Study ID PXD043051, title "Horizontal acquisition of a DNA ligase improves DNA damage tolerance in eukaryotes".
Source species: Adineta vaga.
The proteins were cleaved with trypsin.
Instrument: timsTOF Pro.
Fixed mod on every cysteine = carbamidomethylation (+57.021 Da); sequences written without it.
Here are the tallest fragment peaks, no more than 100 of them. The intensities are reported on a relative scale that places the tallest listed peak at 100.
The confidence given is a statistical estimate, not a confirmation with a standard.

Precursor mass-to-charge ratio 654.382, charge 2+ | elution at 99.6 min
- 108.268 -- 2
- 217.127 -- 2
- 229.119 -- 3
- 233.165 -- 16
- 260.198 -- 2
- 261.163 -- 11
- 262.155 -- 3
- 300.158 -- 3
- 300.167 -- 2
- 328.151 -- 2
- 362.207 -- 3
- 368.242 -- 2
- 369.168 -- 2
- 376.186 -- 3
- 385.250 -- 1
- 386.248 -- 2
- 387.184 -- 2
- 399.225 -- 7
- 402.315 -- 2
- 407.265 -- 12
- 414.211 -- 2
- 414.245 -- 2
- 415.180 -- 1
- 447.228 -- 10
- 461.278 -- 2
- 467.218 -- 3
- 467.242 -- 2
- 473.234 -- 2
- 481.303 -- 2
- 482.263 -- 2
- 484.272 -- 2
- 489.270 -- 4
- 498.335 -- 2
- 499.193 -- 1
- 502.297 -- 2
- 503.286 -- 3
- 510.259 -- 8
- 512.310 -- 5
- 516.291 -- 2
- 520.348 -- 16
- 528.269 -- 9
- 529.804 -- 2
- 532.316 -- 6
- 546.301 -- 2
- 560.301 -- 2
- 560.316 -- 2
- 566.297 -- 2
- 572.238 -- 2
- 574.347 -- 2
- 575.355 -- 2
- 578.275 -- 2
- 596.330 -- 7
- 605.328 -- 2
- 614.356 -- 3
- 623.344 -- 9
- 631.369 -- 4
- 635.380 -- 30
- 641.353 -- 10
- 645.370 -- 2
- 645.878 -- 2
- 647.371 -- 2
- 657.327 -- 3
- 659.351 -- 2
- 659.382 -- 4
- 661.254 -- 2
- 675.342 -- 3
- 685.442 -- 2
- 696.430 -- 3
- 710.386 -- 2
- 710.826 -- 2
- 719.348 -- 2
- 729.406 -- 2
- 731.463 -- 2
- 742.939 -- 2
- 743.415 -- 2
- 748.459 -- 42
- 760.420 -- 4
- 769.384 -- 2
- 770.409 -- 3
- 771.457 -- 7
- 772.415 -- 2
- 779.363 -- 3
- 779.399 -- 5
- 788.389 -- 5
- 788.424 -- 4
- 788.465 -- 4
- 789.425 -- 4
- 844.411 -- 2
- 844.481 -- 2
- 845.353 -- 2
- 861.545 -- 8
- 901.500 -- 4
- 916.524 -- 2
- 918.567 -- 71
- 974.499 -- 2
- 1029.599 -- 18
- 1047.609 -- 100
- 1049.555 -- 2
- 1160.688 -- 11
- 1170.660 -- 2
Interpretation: FLEGLLDIFLK - 0.99
PTMs: none | Calculated mass: 1306.7537 Da | Explained intensity: 66% | Bond coverage: 9 of 10 | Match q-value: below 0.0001
Fragment matches: 1047.609: y9, 918.567: y8, 748.459: y6, 635.380: y5, 1029.599: y9-H2O, 520.348: y4, 233.165: a2, 407.265: y3, 261.163: b2, 1160.688: y10, 447.228: b4, 861.545: y7, 399.225: int. GLLD, 532.316: a5, 901.500: b8, 760.420: a7, 489.270: int. LDIF, 788.424: b7, 362.207: a3, 376.186: int. DIF, 229.119: int. LD, 770.409: b7-H2O, 300.158: int. LEG, 645.878: prec-NH3++, 260.198: y2, 560.301: b5, 645.370: prec-H2O++